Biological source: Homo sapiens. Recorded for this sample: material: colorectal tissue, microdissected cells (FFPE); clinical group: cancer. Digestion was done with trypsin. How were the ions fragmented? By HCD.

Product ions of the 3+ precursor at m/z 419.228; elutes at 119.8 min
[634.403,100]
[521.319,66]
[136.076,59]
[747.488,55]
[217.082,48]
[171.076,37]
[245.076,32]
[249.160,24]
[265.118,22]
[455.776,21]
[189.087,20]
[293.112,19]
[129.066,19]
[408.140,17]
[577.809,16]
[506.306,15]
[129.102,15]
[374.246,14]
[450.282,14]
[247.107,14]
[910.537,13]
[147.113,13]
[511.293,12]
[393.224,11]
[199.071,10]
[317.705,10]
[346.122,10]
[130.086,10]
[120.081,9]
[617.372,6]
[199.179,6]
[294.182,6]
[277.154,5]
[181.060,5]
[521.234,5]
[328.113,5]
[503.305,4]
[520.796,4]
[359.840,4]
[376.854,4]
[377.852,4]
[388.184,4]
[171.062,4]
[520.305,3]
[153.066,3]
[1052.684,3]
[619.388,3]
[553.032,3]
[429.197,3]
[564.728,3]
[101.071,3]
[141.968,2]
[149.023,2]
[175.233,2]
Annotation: y1+ +K 147.113, y2+ +F 294.182, y3+ +R 450.282, y4+ +A 521.319, y5+ +L 634.403, y5++ 317.705, y6+ +L 747.488, y6++ 374.246, y7+ +Y 910.537, y7++ 455.776, y8++ +E 520.305, y9++ +D 577.809, b2+ +TD 217.082, b3+ +E 346.122, y1-H2O+ 129.102, y1-NH3+ 130.086, y2-NH3+ 277.154, y4-H2O+ 503.305, y5-NH3+ 617.372, y8-H2O++ 511.293, b2-H2O+ 199.071, b3-H2O+ 328.113, a2+ 189.087, int. DE 245.076, int. EY-CO 265.118, int. EY 293.112, int. DEY 408.140, imm F 120.081, imm Y 136.076
Proposed sequence: TDEYLLARFK [99%]
Mods: none
Chemical formula: C58H90N14O17
Explained intensity: 77%
Protein's organism: Homo sapiens
Observed mass: 1254.662 Da